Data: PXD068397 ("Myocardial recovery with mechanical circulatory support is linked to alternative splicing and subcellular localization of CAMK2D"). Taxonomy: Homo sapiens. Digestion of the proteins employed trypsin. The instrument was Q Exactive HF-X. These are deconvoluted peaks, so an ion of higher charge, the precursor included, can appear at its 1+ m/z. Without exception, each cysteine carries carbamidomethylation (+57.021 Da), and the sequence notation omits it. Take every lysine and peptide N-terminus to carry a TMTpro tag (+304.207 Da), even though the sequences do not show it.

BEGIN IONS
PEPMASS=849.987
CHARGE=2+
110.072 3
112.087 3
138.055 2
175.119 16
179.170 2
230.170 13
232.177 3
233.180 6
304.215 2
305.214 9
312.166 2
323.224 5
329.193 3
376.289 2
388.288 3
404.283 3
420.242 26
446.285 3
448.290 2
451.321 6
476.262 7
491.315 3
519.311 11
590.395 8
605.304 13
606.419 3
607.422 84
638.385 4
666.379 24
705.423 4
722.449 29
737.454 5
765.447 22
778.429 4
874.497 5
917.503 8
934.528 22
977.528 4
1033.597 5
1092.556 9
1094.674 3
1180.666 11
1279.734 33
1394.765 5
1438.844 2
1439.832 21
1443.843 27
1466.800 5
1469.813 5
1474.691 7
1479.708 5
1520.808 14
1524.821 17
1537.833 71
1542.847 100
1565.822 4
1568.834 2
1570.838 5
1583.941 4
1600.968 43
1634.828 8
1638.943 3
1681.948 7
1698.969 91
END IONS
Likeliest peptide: KLEDEFPGR, probability 85%
Mods: only the fixed ones | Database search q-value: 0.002 | Protein match: Selenoprotein W (SELENOW, P63302) | Residues: 25-33 | Taxon: Homo sapiens | Order not fixed by the main ion series: K1-D4, P7-G8
Ion assignments:
- immonium R-NH3, 112.087
- y1, 175.119
- cleaved tag, 305.214
- y3-NH3, 312.166
- y3, 329.193
- y4, 476.262
- y5, 605.304
- b4, 1094.674
- precursor, 1698.969